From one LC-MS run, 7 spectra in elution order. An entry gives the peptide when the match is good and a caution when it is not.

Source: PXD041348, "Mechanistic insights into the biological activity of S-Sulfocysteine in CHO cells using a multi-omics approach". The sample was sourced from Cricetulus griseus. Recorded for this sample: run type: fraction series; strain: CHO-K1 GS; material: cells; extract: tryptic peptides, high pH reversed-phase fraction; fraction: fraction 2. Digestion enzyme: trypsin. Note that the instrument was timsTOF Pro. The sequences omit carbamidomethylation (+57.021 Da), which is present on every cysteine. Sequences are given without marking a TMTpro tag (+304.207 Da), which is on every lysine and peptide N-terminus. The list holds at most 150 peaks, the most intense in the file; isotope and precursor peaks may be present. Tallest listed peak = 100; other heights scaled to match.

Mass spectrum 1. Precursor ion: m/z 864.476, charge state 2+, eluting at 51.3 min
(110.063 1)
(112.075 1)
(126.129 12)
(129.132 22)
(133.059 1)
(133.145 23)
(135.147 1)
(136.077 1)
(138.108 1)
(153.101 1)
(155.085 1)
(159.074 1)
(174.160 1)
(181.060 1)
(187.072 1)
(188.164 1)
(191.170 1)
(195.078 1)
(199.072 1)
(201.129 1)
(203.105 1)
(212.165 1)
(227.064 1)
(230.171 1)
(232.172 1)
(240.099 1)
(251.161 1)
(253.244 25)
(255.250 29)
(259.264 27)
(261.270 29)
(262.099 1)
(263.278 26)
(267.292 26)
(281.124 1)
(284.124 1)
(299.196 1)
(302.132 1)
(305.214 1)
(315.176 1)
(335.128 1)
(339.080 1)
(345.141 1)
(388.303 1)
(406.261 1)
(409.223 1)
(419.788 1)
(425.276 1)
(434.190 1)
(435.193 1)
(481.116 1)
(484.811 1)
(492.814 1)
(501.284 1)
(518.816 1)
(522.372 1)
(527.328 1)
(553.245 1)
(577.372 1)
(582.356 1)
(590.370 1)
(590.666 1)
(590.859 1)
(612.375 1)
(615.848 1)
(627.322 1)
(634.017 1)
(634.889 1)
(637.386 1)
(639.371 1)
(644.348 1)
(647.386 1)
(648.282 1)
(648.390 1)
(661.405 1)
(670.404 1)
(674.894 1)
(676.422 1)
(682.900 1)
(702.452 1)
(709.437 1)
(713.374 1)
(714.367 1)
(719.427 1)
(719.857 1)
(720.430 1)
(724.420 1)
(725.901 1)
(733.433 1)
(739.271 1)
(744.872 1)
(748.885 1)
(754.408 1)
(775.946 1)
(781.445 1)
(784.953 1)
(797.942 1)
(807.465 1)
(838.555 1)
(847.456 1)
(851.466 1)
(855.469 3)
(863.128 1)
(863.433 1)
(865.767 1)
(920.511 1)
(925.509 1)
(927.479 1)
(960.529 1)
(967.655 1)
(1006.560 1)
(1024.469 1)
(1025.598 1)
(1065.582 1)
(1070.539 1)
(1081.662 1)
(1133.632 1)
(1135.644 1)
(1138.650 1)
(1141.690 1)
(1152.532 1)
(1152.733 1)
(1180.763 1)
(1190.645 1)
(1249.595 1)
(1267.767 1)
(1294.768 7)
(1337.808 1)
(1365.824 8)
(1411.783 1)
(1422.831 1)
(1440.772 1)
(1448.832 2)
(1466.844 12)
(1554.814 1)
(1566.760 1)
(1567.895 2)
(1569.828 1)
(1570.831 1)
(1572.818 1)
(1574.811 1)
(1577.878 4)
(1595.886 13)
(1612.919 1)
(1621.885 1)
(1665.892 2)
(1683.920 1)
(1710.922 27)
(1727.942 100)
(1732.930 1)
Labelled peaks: 1727.94 parent, 133.15 reporter ion, 129.13 reporter ion, 1595.89 b9, 126.13 reporter ion, 1466.84 b8, 1365.82 b7, 1294.77 b6, 1577.88 b9-18, 855.47 parent-18^2, 1567.90 a9, 1448.83 b8-18, 590.86 b5^2, 1337.81 a7, 1081.66 b4, 135.15 reporter ion, 838.56 b2, 305.21 cleaved tag, 345.14 y3-18, 434.19 y4, 639.37 b6-17^2, 674.89 b7-17^2, 262.10 y2, 406.26 b1, 582.36 b5-17^2
Proposed peptides:
* TKENVNATEN: 0.85

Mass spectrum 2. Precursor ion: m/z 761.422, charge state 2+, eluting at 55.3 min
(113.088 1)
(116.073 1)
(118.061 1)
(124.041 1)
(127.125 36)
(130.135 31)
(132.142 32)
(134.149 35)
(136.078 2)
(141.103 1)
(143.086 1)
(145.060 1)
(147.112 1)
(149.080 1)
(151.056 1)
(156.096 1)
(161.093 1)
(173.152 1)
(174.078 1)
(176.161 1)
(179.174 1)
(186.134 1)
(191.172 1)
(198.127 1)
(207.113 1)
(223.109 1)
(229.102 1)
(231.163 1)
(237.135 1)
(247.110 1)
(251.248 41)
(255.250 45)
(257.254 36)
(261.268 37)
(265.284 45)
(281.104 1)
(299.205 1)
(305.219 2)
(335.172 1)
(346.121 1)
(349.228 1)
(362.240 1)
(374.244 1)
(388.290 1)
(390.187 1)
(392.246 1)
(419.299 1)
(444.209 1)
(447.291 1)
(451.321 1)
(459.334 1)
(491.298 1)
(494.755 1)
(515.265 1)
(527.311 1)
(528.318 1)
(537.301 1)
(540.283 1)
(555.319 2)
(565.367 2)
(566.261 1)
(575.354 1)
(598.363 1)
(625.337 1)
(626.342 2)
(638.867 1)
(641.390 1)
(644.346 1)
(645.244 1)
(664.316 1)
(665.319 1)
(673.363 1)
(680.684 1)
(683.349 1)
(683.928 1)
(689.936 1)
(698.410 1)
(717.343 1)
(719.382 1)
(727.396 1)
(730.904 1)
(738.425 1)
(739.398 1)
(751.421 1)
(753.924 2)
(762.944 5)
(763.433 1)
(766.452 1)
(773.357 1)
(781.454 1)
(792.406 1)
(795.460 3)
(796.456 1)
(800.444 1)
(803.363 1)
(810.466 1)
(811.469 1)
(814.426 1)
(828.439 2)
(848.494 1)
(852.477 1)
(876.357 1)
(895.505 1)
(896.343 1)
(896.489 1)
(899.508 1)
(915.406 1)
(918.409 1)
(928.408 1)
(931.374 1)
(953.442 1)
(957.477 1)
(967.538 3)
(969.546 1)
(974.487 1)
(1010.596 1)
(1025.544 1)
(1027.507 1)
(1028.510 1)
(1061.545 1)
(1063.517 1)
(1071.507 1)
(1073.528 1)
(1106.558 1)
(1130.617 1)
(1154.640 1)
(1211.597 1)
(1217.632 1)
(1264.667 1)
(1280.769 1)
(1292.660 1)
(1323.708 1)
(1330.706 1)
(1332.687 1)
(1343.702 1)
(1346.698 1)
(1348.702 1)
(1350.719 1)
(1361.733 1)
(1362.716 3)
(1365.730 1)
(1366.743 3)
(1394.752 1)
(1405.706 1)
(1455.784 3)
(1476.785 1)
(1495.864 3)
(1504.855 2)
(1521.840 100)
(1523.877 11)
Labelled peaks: 1521.84 parent, 127.13 reporter ion, 134.15 reporter ion, 132.14 reporter ion, 130.14 reporter ion, 795.46 y4, 967.54 y6, 555.32 b2, 828.44 b5, 626.34 b3, 565.37 y2, 136.08 immonium Y, 392.25 b1, 598.36 a3, 896.49 y5, 957.48 b6, 800.44 a5, 1071.51 b7, 451.32 y1, 727.40 b4, 1130.62 y7, 537.30 b2-18, 527.31 a2
Proposed peptides:
* SYATTENK: 0.85

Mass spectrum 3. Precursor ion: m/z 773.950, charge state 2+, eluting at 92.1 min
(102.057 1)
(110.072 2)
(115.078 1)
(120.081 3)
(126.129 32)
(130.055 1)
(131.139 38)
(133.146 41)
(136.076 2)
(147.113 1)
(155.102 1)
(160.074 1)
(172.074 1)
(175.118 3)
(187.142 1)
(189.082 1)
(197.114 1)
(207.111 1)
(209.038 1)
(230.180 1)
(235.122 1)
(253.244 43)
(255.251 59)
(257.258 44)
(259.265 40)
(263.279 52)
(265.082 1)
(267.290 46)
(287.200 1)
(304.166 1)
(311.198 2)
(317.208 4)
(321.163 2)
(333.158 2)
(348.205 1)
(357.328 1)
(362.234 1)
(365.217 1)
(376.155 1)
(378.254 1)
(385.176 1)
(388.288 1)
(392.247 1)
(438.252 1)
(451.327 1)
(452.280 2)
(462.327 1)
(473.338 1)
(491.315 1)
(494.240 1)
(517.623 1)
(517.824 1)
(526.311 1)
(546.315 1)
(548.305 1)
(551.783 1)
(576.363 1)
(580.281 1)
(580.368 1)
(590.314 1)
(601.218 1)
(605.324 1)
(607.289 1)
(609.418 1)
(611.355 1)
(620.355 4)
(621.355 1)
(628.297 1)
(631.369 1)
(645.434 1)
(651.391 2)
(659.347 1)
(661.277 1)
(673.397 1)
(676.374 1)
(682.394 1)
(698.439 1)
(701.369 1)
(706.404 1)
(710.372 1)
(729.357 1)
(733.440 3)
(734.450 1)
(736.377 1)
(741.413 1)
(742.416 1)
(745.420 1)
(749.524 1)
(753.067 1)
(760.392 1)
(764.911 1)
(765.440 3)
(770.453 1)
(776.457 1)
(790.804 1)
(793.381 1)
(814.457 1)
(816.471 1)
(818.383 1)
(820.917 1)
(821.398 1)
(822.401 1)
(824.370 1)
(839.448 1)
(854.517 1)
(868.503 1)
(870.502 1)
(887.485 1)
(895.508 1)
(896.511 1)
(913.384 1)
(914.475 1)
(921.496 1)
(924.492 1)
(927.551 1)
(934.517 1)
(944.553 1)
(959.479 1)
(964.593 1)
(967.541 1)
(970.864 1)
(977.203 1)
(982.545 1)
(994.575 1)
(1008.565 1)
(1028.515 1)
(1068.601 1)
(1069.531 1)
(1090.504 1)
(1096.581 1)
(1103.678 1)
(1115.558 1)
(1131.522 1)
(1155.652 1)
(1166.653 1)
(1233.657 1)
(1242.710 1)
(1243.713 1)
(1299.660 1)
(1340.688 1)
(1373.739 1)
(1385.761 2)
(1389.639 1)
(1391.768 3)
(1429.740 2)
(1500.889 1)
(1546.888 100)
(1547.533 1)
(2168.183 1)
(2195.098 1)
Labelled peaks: 1546.89 parent, 133.15 reporter ion, 131.14 reporter ion, 126.13 reporter ion, 620.36 b3, 765.44 parent-17^2, 733.44 b4, 136.08 immonium Y, 651.39 y3, 451.33 y1, 814.46 y4, 927.55 y5, 580.37 y2, 967.54 b6, 1155.65 y7, 734.45 b4+i, 1096.58 b7, 491.32 b2, 392.25 b1, 621.36 b3+i
Proposed peptides:
* SVELYAEK: 0.70

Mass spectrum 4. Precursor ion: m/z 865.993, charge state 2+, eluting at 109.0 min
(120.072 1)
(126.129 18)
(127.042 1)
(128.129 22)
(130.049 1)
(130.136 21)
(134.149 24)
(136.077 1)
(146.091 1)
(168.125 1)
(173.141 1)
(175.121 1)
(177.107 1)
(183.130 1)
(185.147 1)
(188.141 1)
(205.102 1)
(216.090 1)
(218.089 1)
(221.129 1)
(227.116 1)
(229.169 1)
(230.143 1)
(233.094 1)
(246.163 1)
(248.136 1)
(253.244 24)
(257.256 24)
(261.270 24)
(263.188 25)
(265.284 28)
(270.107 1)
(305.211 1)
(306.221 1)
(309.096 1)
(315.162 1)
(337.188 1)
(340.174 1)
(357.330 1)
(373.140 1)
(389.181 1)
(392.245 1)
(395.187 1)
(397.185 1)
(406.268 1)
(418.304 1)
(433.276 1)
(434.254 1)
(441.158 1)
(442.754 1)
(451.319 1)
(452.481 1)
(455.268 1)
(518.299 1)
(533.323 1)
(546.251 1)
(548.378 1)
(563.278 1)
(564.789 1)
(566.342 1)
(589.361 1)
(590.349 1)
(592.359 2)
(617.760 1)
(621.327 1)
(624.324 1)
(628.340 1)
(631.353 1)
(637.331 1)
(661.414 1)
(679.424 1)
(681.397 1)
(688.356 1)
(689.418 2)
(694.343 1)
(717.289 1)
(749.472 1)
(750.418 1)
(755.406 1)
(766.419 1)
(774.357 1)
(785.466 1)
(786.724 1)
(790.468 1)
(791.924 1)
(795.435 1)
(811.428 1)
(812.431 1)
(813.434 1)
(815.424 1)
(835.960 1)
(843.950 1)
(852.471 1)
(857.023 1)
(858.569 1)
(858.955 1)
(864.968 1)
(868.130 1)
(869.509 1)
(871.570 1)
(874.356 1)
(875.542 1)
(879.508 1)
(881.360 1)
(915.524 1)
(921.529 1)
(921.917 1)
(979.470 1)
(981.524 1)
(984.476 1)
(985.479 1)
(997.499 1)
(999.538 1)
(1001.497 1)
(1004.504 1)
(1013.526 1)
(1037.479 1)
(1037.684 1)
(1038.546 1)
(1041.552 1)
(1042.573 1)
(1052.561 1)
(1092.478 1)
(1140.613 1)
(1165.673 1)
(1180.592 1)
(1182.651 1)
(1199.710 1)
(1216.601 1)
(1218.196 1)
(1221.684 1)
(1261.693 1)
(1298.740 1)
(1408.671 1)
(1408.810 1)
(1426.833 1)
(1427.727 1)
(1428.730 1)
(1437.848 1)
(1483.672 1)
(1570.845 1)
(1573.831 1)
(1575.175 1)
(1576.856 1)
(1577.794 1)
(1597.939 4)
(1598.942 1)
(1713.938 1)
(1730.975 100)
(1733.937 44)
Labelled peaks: 1730.98 parent, 134.15 reporter ion, 128.13 reporter ion, 130.14 reporter ion, 126.13 reporter ion, 1597.94 b9, 689.42 b4, 136.08 immonium Y, 566.34 y2, 981.52 b6, 1598.94 b9+i, 434.25 b1, 852.47 b5, 533.32 b2, 590.35 b3, 1042.57 y6, 790.47 b9-18^2, 679.42 y3, 879.51 y5, 661.41 y3-18, 1052.56 b7, 406.27 a1
Proposed peptides:
* EVGVYEALKD: 0.90

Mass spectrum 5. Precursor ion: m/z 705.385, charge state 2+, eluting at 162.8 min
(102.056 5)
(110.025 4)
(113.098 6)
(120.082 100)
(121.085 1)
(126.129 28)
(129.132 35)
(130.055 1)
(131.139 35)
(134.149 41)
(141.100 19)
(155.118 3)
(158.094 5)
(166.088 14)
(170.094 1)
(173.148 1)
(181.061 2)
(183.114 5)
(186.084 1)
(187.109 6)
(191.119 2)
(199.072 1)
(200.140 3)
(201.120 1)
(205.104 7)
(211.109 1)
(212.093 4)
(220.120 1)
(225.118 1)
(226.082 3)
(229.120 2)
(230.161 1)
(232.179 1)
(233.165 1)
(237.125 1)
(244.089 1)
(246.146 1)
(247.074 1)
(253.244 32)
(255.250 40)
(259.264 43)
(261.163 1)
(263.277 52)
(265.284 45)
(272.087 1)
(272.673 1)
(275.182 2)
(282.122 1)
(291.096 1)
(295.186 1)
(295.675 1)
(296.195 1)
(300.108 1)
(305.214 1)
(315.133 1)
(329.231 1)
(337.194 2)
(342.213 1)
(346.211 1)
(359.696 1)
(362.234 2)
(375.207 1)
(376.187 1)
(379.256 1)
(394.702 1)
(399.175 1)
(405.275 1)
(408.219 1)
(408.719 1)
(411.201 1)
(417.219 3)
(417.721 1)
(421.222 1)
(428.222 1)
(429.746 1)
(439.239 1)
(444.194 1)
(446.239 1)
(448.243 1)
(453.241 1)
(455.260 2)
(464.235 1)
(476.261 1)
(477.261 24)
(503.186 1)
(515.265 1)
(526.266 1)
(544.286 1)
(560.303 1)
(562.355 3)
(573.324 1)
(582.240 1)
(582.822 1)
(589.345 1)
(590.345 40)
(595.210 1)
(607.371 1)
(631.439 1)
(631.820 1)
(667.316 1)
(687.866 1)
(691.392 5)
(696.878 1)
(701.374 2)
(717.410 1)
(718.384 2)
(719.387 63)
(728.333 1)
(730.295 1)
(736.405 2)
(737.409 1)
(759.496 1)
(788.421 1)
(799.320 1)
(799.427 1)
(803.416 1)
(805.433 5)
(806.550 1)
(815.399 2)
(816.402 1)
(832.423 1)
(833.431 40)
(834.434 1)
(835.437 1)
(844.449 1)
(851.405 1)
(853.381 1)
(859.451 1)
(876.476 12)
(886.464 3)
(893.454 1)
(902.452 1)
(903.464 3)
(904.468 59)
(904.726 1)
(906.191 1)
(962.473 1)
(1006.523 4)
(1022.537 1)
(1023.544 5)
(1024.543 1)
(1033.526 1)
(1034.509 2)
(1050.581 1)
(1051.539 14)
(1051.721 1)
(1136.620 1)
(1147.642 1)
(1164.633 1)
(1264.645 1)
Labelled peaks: 120.08 immonium F, 719.39 b4, 904.47 b6, 134.15 reporter ion, 590.35 b3, 833.43 b5, 129.13 reporter ion, 131.14 reporter ion, 126.13 reporter ion, 477.26 b2, 1051.54 b7, 876.48 a6, 1023.54 a7, 102.06 immonium E, 691.39 a4, 805.43 a5, 886.46 b6-18, 562.36 a3, 362.23 b1, 1034.51 b7-17, 229.12 y2-17, 701.37 b4-18, 121.09 immonium F+i, 246.15 y2, 305.21 cleaved tag, 1024.54 a7+i, 1033.53 b7-18, 446.24 internal NAFL, 560.30 y5-17, 834.43 b5+i, 835.44 b5+2i
Proposed peptides:
* GDLENAFLNL: 0.99

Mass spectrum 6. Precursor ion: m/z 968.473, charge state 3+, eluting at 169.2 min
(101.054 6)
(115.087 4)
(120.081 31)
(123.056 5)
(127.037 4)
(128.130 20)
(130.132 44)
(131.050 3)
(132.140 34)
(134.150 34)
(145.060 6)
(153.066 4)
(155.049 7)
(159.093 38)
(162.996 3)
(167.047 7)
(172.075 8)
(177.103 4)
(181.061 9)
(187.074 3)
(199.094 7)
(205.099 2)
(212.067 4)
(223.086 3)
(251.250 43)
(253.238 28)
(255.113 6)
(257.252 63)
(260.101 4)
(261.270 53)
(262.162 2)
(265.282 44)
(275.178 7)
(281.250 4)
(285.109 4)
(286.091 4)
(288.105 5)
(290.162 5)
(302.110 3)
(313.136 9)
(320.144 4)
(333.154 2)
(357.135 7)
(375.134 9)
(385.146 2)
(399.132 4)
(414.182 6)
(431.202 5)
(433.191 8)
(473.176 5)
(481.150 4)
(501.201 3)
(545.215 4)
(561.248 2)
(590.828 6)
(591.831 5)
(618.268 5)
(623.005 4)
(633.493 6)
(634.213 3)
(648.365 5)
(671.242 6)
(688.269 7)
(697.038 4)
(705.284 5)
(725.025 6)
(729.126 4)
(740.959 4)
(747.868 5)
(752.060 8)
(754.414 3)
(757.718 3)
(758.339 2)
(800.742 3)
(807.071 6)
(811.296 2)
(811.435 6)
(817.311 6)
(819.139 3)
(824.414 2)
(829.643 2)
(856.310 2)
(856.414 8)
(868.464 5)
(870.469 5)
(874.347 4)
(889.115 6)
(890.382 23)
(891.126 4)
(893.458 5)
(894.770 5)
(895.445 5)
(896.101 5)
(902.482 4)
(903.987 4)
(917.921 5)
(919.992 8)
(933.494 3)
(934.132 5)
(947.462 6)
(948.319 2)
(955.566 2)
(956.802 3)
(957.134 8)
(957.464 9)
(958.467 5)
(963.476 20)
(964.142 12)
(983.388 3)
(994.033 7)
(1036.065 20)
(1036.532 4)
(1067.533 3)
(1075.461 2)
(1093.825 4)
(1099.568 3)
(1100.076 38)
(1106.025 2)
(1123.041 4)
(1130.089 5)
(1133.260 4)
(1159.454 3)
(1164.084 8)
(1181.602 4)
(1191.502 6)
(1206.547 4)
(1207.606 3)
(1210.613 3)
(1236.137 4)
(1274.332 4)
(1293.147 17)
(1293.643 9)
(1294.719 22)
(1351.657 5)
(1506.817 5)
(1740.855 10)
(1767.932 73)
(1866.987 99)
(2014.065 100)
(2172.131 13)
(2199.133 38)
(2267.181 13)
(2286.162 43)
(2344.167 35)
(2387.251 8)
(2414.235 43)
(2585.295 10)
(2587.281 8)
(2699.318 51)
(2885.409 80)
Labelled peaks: no assignments
Proposed peptides: none found

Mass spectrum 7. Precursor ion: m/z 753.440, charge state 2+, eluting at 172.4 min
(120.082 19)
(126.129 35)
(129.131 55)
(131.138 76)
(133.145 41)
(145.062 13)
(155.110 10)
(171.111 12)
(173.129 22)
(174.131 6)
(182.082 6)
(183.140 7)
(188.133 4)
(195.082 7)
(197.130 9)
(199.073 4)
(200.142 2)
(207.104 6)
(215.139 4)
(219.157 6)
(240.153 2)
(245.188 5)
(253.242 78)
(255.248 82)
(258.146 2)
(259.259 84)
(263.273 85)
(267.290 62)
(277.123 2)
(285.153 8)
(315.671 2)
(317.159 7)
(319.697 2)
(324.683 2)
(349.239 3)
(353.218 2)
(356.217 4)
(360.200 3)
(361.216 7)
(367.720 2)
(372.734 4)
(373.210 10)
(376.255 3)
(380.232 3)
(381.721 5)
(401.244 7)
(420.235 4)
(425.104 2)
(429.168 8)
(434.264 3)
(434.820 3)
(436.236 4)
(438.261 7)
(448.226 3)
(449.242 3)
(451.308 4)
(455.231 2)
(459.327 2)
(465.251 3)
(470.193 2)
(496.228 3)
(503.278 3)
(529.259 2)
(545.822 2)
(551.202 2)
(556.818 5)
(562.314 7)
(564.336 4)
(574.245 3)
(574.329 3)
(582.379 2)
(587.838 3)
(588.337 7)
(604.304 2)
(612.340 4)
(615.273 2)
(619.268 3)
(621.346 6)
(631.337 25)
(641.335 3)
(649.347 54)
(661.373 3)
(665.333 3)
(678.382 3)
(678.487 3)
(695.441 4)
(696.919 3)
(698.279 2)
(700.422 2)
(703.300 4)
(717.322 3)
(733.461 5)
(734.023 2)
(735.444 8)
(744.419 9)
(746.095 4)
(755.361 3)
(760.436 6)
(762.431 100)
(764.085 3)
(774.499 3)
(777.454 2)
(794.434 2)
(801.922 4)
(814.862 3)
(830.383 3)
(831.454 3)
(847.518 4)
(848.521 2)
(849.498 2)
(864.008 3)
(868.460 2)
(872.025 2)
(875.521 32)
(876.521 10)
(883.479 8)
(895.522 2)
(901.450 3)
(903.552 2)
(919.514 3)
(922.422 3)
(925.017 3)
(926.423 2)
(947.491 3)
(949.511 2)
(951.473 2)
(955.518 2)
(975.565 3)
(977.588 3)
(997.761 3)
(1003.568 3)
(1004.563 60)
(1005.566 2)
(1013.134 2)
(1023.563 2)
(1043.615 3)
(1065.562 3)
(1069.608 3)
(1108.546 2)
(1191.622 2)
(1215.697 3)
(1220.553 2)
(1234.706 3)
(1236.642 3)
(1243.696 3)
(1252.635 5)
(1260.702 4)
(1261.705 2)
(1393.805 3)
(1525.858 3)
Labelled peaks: 762.43 b4, 131.14 reporter ion, 1004.56 b6, 129.13 reporter ion, 649.35 b3, 133.15 reporter ion, 126.13 reporter ion, 875.52 b5, 631.34 b3-18, 876.52 b5+i, 744.42 b4-18, 562.31 b2, 621.35 a3, 245.19 y2, 356.22 internal ILE, 1243.70 b9-18, 434.26 b1, 258.15 internal LGS, 1005.57 b6+i
Proposed peptides:
* EQSILELGSLL: 0.99